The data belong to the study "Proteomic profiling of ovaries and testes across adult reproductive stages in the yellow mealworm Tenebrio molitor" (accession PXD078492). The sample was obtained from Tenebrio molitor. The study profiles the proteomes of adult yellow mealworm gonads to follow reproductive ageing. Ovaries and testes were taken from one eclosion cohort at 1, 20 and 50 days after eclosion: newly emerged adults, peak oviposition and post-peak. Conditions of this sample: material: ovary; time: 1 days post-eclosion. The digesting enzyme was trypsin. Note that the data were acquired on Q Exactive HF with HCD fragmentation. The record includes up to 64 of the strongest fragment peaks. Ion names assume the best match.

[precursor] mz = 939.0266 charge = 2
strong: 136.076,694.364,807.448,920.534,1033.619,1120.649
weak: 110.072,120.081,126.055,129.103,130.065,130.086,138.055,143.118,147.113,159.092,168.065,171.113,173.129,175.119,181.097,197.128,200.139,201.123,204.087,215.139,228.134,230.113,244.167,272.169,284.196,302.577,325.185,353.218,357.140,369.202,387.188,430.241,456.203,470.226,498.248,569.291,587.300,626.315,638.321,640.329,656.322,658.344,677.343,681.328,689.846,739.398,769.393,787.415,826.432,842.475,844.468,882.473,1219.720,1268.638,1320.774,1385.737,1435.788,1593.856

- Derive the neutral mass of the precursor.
  Subtract 1.00728 from the m/z and multiply the result by 2: 1876.039 Da.

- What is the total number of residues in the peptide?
  Residues: 18.

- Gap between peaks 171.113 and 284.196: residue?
  The interval measures 113.083 and matches leucine or isoleucine (L/I), residue mass 113.084.

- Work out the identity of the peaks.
  y1 +R 175.119, y3 +GH 369.202, y4 +E 498.248, y6 +PV 694.364, y7 +I 807.448, y8 +I 920.534, y9 +L 1033.619, y10 +S 1120.649, y11 +V 1219.720, y12 +T 1320.774, y13 +D 1435.788, y15 +GT 1593.856, b2 +AV 171.113, b3 +I 284.196, b7 658.344, y6-NH3 677.343, b7-H2O 640.329, b8-H2O 739.398, b9-H2O 826.432, a2 143.118, int. TV-CO 173.129, int. PV 197.128, int. TV 201.123, int. IGTD 387.188, Imm-H 110.072

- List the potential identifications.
  AVIGTDTVSLIIPVEGHR
Reliability: very high
Other contenders: none close

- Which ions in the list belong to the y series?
  y1, y3, y4, y6, y7, y8, y9, y10, y11, y12, y13 and y15.

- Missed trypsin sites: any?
  No, none.

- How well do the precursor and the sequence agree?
  Expected m/z 939.0282; deviation -1.7 ppm.

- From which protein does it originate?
  Regucalcin (GEV33_010963, A0A8J6HCQ4), residues 2116 to 2133.